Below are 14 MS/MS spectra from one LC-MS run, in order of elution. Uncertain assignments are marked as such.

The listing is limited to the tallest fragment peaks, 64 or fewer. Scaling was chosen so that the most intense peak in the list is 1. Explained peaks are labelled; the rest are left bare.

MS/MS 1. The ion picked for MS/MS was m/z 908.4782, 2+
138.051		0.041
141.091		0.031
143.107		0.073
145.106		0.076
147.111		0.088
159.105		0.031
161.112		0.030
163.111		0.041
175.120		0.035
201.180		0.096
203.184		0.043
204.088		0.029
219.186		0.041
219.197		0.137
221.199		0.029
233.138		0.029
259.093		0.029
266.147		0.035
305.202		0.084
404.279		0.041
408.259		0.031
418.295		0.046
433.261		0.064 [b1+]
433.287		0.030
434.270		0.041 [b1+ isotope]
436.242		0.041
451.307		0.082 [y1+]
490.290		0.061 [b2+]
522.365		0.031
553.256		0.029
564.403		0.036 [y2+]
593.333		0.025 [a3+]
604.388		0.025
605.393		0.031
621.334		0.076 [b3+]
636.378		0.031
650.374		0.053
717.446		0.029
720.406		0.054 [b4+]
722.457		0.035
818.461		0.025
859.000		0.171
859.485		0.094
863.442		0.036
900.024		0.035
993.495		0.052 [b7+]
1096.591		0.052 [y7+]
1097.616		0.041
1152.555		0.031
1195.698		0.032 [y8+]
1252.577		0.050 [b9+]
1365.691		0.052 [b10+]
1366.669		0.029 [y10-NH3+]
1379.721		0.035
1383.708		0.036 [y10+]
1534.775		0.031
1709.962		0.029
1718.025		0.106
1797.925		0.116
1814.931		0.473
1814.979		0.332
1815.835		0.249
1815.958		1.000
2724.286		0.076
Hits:
1. [+304.2054]-QGMVGSEMQLK[+304.2054], strong, 90%
Calculated mass: 1814.9844 Da
Intensity explained: 15%
Backbone bonds with an ion: 7 of 10
Protein's organism: Arachis hypogaea

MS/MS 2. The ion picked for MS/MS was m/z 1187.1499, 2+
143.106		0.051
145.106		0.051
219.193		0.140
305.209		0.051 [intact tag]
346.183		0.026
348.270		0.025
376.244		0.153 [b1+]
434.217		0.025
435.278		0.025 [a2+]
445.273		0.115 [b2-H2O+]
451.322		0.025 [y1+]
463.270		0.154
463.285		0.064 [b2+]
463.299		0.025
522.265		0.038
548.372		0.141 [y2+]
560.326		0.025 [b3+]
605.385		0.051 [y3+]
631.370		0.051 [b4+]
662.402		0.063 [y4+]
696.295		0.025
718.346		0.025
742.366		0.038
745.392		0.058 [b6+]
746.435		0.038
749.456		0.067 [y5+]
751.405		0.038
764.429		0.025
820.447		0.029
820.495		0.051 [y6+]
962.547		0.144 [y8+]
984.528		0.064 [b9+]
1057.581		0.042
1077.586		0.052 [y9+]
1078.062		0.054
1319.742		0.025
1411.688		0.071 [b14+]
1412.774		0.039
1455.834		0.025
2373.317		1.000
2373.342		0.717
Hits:
1. [+304.2054]-ASPAGGPAAAAVADAAASGGPK[+304.2054], very strong, 99%
Calculated mass: 2372.2909 Da
Intensity explained: 32%
Backbone bonds with an ion: 14 of 21

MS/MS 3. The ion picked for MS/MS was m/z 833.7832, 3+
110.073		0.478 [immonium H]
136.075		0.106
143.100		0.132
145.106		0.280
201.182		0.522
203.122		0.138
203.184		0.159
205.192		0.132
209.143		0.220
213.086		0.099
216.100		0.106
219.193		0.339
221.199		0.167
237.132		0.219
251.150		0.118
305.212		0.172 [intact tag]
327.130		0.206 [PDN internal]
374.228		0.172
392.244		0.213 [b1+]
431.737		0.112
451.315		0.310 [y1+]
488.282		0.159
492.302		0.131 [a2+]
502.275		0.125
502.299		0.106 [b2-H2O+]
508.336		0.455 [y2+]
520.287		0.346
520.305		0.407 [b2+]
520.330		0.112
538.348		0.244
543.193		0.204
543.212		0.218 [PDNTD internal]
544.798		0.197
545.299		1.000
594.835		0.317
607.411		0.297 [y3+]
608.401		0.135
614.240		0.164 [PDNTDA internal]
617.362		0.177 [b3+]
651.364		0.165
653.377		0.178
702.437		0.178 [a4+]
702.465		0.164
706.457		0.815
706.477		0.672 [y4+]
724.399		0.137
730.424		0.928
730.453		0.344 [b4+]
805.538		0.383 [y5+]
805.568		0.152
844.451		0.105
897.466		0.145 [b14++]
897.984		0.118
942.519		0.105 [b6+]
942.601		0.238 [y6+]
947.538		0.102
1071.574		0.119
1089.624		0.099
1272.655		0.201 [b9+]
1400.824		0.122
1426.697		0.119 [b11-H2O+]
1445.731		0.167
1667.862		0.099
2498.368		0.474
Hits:
1. [+304.2054]-SQPIPDNTDATIHVVVGK[+304.2054], very strong, 99%
Calculated mass: 2498.3954 Da
Intensity explained: 37%
Backbone bonds with an ion: 12 of 17
Protein's organism: Arachis hypogaea

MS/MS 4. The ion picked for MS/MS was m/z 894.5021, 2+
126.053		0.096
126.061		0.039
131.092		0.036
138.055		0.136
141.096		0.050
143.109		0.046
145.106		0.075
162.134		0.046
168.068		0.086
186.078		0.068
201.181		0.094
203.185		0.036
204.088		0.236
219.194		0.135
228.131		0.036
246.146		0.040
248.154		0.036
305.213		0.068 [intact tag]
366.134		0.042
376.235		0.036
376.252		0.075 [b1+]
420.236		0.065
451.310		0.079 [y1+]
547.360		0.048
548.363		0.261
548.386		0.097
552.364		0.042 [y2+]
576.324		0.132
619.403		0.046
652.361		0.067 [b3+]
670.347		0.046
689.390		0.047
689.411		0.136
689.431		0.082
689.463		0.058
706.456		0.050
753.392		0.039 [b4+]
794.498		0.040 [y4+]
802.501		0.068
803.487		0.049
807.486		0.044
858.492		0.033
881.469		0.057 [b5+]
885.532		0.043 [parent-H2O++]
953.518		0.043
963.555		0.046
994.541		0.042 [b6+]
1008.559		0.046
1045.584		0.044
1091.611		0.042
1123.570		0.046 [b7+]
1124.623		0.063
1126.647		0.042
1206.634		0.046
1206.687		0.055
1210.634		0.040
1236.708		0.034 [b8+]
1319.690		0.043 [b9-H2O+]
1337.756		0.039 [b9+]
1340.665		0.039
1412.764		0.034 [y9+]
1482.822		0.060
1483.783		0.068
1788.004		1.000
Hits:
1. [+304.2054]-AFETQLELTK[+304.2054], strong, 90%
Calculated mass: 1787.0290 Da
Intensity explained: 15%
Backbone bonds with an ion: 8 of 9

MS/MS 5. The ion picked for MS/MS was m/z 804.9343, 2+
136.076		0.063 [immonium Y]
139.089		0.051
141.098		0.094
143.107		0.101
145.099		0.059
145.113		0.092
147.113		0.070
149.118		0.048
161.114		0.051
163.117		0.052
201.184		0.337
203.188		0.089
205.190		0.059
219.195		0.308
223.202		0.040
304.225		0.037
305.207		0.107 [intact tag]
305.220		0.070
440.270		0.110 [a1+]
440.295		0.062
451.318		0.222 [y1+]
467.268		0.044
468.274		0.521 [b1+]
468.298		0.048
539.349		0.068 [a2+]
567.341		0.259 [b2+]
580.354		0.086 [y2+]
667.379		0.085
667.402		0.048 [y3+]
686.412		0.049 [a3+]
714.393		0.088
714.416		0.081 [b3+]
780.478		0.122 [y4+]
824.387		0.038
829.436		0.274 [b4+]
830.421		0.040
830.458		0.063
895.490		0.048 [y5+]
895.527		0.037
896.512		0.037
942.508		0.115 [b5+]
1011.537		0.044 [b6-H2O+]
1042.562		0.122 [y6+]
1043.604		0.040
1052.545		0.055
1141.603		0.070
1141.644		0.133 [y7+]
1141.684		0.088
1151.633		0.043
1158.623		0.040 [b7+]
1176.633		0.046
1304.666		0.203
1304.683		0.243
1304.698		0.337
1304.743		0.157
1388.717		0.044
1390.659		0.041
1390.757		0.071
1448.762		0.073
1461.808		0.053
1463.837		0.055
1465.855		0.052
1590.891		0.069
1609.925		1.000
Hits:
1. [+304.2054]-YVFDLSEK[+304.2054], very strong, 99%
Calculated mass: 1607.9020 Da
Intensity explained: 34%
Backbone bonds with an ion: 7 of 7

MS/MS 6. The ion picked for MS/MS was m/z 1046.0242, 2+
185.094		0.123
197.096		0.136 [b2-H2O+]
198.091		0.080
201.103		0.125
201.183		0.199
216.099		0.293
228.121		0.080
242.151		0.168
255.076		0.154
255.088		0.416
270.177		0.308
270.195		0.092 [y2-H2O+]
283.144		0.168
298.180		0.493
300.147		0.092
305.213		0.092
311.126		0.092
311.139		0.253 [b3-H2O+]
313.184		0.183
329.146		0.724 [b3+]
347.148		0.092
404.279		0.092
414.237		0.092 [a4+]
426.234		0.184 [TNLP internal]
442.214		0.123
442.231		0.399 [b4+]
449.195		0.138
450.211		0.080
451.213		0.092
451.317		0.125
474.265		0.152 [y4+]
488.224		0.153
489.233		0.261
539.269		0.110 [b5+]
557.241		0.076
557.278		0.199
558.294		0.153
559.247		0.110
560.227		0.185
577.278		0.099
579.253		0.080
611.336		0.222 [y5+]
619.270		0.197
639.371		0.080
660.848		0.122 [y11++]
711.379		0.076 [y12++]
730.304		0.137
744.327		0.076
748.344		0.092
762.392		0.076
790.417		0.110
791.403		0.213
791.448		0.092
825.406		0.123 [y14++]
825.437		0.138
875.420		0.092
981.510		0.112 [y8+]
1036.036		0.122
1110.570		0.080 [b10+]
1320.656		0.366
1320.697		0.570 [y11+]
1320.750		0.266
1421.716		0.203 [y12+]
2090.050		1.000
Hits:
1. [+42.0106]-ATNLPMTPELEQIHGEIR, strong, 90%
Calculated mass: 2090.0466 Da
Intensity explained: 31%
Backbone bonds with an ion: 8 of 17

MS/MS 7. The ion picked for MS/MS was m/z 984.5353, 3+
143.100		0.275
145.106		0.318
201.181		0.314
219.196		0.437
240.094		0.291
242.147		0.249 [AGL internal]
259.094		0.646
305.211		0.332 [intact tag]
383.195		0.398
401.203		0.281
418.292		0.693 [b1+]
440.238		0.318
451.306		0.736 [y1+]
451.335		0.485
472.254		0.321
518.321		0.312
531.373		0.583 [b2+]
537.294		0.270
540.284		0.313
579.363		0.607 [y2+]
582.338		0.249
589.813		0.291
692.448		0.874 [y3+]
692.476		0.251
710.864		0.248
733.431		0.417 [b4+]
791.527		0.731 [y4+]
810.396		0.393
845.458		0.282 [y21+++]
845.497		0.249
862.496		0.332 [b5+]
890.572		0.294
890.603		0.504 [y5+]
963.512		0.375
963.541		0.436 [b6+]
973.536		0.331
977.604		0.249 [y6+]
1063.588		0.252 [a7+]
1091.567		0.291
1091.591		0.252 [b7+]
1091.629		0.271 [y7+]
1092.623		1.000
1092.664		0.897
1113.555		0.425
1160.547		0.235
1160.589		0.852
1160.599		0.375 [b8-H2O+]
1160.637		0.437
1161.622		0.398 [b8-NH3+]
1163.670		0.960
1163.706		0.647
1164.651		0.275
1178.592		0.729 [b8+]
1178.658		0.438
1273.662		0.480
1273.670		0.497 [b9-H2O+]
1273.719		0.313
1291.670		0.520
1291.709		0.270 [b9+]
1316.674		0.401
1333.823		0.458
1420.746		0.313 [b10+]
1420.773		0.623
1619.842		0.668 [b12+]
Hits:
1. [+304.2054]-LLSDETQSIEQAGLANSVVIQK[+304.2054], very strong, 99%
Calculated mass: 2950.6436 Da
Intensity explained: 40%
Backbone bonds with an ion: 17 of 21

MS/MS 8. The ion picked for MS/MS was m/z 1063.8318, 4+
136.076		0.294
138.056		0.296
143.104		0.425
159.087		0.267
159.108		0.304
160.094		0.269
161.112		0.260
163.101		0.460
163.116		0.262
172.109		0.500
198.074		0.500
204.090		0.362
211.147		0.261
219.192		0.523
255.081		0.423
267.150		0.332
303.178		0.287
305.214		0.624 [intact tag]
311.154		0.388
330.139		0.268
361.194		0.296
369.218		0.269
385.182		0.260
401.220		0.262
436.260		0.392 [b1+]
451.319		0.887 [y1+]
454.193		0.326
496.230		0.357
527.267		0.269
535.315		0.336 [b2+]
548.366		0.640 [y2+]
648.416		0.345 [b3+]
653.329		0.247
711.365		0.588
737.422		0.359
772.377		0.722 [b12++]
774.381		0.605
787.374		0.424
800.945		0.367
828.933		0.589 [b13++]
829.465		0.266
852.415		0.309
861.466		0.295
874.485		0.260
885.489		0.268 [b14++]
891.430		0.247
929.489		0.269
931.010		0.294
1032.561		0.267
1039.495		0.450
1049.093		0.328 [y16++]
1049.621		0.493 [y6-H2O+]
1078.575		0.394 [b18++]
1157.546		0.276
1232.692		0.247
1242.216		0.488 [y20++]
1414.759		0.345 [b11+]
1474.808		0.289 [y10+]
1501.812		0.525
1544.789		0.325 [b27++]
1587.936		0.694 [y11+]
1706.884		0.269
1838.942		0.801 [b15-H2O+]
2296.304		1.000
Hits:
1. [+304.2054]-MVLAASGVDHEELLSVAEPLLADLPNVPRPHEPK[+304.2054], strong, 90%
Calculated mass: 4251.3187 Da
Intensity explained: 35%
Backbone bonds with an ion: 13 of 33
Protein's organism: Arachis hypogaea

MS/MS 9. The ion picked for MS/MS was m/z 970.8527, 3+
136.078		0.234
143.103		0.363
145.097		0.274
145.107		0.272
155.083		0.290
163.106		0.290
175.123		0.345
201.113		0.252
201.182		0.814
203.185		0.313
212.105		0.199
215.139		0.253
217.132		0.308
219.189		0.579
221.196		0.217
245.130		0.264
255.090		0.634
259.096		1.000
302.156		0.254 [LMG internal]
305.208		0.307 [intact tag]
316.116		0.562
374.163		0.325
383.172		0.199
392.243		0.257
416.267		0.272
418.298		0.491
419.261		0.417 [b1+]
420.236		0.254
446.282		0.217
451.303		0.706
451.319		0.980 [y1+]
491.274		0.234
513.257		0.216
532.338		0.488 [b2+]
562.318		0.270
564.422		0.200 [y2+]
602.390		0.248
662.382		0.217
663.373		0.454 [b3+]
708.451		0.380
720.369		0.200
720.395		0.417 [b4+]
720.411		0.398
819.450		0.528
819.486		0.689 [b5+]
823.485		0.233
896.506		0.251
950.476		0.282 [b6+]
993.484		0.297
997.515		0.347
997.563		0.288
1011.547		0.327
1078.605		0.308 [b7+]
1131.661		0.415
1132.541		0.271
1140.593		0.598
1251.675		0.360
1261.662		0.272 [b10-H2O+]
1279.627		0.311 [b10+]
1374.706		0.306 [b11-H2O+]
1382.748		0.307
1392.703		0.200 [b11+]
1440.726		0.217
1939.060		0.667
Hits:
1. [+304.2054]-NLMGVMQGGSIPTLSNLEEALK[+304.2054], very strong, 99%
Calculated mass: 2909.5816 Da
Intensity explained: 25%
Backbone bonds with an ion: 11 of 21
Likely interfering peptide: [+304.2054]-LTYTLDEIEGPFEVSSDGTVK[+304.2054] [z=3] - y4+ 708.451, y5+ 823.485, b7+ 1140.593, b9+ 1382.748

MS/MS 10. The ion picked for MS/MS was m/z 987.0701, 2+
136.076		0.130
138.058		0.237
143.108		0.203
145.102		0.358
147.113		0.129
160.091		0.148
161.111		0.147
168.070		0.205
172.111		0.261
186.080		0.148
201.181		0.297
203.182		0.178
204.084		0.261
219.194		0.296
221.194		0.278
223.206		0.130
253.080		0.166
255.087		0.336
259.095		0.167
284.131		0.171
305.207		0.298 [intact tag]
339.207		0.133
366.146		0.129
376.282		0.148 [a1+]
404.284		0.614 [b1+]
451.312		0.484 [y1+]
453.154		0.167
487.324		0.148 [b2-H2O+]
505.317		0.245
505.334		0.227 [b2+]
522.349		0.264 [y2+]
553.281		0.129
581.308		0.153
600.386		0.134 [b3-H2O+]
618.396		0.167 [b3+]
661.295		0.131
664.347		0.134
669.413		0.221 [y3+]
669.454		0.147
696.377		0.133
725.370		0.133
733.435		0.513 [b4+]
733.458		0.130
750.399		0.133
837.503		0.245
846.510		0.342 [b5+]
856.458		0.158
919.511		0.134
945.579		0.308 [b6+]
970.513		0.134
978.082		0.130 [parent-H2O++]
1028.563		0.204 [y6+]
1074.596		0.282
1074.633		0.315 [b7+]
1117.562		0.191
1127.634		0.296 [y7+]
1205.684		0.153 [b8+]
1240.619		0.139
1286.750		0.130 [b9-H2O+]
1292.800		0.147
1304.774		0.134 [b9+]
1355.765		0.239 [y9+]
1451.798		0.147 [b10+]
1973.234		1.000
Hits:
1. [+304.2054]-VTLDLVEMVFAK[+304.2054], moderate, 70%
2. [+304.2054]-VTIDLVEMVFAK[+304.2054], very weak, 30%

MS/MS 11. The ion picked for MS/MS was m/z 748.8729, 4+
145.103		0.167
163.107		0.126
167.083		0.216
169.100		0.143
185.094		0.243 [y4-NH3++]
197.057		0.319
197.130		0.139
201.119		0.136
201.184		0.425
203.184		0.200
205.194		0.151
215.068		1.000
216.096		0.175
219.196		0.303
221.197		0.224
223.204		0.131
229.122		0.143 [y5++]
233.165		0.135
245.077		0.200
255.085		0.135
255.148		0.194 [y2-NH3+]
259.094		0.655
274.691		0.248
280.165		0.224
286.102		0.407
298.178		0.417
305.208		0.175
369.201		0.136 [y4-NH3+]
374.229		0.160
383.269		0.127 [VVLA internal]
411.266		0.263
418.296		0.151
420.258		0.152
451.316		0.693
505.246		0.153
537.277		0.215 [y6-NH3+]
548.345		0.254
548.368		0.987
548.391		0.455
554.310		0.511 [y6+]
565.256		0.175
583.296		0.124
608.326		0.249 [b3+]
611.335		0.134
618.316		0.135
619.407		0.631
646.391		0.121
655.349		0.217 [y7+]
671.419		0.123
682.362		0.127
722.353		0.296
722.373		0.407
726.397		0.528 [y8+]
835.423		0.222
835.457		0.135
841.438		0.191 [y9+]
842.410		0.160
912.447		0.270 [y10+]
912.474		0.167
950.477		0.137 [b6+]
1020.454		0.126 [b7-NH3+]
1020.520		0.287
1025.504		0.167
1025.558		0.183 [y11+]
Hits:
1. [+304.2054]-STDDLNSFASQLVSVVLADATPAGGPR, strong, 90%
Calculated mass: 2991.5456 Da
Intensity explained: 21%
Backbone bonds with an ion: 9 of 26
Protein's organism: Arachis hypogaea

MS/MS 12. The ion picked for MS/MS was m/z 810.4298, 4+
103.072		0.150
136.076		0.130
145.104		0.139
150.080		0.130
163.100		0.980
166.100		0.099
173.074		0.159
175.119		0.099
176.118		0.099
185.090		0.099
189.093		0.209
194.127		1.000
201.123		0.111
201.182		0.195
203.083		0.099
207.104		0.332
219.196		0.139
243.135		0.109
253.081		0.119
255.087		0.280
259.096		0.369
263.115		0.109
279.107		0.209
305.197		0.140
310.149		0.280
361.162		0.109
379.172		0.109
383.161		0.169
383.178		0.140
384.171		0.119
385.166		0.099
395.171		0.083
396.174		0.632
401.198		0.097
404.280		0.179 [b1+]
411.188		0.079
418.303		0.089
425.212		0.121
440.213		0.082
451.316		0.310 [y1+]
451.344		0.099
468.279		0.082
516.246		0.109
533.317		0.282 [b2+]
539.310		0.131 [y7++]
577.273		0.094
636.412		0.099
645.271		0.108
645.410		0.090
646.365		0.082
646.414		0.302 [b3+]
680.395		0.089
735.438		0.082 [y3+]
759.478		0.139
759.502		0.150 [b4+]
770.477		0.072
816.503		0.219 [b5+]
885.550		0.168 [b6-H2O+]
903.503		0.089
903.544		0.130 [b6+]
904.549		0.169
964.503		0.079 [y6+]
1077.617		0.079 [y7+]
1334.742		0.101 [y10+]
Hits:
1. [+304.2054]-VEILGSPTETALLEFGLSLGGDFHK[+304.2054], strong, 90%
Calculated mass: 3237.7747 Da
Intensity explained: 20%
Backbone bonds with an ion: 11 of 24
Protein's organism: Arachis hypogaea

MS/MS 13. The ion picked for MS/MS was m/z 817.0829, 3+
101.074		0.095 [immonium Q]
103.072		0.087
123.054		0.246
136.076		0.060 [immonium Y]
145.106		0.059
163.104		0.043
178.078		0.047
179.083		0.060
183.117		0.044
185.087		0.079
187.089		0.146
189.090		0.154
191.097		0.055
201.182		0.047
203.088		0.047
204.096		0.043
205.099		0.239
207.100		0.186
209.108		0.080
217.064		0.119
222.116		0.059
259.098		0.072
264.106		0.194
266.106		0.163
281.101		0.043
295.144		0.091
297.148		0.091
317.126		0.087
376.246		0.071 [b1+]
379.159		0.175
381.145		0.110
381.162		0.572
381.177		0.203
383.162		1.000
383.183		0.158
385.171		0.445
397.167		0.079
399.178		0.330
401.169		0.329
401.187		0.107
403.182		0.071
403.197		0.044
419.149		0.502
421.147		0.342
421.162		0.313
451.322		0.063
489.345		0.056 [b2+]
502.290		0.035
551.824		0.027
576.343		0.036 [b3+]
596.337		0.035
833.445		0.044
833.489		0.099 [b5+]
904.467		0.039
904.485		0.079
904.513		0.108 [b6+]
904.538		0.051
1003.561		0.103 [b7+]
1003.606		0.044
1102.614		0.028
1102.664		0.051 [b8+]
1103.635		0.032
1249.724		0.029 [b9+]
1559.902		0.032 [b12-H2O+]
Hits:
1. [+304.2054]-AISEQAVVFLQSYANSIGFT, strong, 90%
Calculated mass: 2448.2843 Da
Intensity explained: 9%
Backbone bonds with an ion: 8 of 19
Protein's organism: Arachis hypogaea

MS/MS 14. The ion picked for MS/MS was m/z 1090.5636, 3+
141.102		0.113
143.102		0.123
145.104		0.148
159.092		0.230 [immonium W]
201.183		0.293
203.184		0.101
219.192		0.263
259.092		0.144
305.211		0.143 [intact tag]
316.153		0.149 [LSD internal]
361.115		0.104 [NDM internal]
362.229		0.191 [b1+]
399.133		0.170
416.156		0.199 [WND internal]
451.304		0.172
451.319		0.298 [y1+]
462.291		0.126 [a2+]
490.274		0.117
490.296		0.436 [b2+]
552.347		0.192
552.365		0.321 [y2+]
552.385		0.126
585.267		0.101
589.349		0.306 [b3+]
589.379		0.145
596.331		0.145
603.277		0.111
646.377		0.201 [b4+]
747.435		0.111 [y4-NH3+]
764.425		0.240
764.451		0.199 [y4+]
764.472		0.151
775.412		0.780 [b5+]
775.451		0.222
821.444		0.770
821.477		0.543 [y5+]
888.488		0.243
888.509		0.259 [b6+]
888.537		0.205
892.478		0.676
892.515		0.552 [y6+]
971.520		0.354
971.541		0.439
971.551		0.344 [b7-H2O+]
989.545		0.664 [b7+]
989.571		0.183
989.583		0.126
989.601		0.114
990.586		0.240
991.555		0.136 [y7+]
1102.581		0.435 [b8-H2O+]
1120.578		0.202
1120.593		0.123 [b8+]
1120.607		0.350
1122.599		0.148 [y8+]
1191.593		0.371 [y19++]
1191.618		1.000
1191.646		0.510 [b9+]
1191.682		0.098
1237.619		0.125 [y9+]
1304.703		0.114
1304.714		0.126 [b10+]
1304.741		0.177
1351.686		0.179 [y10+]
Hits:
1. [+304.2054]-GQVGELTMALSDLLWNDMVAGPDTK[+304.2054], very strong, 99%
Calculated mass: 3268.6933 Da
Intensity explained: 50%
Backbone bonds with an ion: 19 of 24
Protein's organism: Arachis hypogaea

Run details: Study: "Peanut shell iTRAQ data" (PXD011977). organism=Arachis hypogaea. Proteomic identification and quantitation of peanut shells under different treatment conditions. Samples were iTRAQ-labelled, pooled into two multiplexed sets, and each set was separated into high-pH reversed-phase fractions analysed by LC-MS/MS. Experimental condition: run type: fraction series; material: shell; extract: high-pH reversed-phase peptide fraction; itraq channels: mixed treatment conditions. Proteins were subjected to digestion with trypsin. The measurements were made on TripleTOF 5600.